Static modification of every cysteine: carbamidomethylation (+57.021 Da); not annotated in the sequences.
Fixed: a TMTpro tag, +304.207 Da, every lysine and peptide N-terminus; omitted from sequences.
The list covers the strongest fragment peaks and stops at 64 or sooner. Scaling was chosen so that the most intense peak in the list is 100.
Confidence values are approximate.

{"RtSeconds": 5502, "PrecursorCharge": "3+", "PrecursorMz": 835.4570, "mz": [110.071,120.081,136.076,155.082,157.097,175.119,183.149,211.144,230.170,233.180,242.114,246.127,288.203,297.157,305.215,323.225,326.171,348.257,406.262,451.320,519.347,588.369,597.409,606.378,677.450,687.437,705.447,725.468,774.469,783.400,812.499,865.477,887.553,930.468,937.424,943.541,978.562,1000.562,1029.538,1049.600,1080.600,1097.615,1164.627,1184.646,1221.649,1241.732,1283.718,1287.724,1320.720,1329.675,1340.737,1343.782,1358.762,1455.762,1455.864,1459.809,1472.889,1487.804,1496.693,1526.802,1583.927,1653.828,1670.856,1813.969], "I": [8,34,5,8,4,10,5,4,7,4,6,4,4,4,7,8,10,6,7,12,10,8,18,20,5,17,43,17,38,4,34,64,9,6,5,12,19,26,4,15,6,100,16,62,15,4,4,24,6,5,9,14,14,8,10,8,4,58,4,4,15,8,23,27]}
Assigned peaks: 155.082 = internal PG; 157.097 = internal GV; 175.119 = y1+; 183.149 = internal PL-CO; 211.144 = internal PL; 242.114 = internal SPG; 288.203 = y2+; 305.215 = tag ion; 406.262 = b1+; 519.347 = b2+; 588.369 = b3-H2O+; 597.409 = y5+; 606.378 = b3+; 677.450 = a4+; 687.437 = b4-H2O+; 705.447 = b4+; 725.468 = y7+; 812.499 = y8+; 865.477 = b5+; 943.541 = y9+; 978.562 = b6+; 1000.562 = y10+; 1049.600 = b7+; 1097.615 = y11+; 1164.627 = b8+; 1184.646 = y12+; 1221.649 = b9+; 1283.718 = y13+; 1320.720 = b10+; 1340.737 = y14+; 1455.762 = y15+; 1526.802 = y16+
Rank 1: TLSVCIADGVSPGMSGAPLVLR
Match probability: 99%
Mods: only the fixed ones | Molecular formula: C102[13C]7H187N27[15N]2O33S2 | Share of listed intensity explained: 60% | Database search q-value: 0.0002 | From protein: Alanine--tRNA ligase, mitochondrial (Aars2, D3ZX08) | Position in protein: 325-346 | Taxon: Rattus norvegicus | Neutral mass: 2503.349 Da

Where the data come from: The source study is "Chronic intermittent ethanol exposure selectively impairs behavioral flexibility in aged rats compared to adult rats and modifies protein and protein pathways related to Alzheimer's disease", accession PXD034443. Species of origin: Rattus norvegicus. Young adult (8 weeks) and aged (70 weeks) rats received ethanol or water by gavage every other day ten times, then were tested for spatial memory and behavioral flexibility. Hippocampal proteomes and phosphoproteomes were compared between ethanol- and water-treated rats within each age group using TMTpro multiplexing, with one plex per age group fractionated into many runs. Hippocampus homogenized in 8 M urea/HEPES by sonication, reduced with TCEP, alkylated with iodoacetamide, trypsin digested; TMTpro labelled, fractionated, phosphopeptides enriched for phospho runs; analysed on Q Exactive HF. Sample conditions: material: hippocampus; time: aged (70 weeks old at start); tmt mix: ethanol gavage and water gavage rats; fraction: 10. The protease here was trypsin. Mass spectrometer used: Q Exactive HF.